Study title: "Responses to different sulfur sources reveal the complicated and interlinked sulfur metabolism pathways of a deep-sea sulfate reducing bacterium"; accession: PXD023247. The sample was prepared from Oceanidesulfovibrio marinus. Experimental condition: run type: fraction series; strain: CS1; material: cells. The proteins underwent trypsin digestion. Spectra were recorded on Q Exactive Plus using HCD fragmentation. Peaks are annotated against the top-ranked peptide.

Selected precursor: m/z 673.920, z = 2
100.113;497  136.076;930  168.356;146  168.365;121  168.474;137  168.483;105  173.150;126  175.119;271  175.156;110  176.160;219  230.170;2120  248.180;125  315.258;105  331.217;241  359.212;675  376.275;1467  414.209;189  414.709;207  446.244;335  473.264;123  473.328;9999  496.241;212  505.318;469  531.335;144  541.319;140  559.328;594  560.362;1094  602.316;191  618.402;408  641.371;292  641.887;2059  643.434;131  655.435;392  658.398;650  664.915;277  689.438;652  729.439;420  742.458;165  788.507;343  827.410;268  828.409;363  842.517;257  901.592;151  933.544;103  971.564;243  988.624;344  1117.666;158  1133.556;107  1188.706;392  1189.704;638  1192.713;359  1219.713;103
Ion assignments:
  230.170 cleaved tag
  331.217 a1
  359.212 b1
  376.275 y1
  446.244 b2
  505.318 y2
  531.335 a3
  541.319 b3-18
  559.328 b3
  618.402 y3
  658.398 b4
  664.915 precursor-18^2
  689.438 y4
  729.439 b5
  788.507 y5
  842.517 b6
  901.592 y6
  971.564 b7
  988.624 y7
Likeliest peptide: [+229.1629]-ESLVALEK[+229.1629] (99%)
PTMs: a TMT 6/10/11-plex tag on the N-terminus and a TMT 6/10/11-plex tag on K8
Molecular formula: C55[13C]8H109N11[15N]2O18
Intensity explained: 33%
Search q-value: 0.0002
Taxon: Oceanidesulfovibrio marinus
Precursor neutral mass: 1345.825 Da